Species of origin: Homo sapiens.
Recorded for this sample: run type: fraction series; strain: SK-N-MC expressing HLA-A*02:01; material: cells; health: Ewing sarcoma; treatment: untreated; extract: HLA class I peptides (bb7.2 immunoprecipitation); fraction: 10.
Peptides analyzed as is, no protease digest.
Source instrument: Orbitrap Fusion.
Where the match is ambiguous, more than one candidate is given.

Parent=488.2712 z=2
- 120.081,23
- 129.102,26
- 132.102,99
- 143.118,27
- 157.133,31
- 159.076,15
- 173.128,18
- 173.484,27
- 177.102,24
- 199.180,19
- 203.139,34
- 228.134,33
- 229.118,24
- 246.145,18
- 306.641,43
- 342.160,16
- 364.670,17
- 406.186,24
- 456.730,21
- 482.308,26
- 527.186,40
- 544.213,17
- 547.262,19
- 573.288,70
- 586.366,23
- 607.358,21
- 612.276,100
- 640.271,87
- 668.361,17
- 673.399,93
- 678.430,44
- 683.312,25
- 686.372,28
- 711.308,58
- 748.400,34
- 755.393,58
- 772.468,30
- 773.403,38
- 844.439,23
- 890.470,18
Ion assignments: 132.102 -> y1 | 203.139 -> y2 | 573.288 -> b5 | 668.361 -> b6-H2O | 686.372 -> b6 | 755.393 -> b7-H2O | 773.403 -> b7 | 844.439 -> b8
Possible identities:
- KLDSELSAL [98%]
Modified residues: none; Chemical formula: C42H74N10O16; Theoretical neutral mass: 974.5284 Da; Explained intensity: 26%; Backbone bonds with an ion: 4 of 8; From protein: RB1-inducible coiled-coil protein 1 (RB1CC1, Q8TDY2); Protein's organism: Homo sapiens; Neutral mass: 974.528 Da; Residues the ladder does not order: K1-E5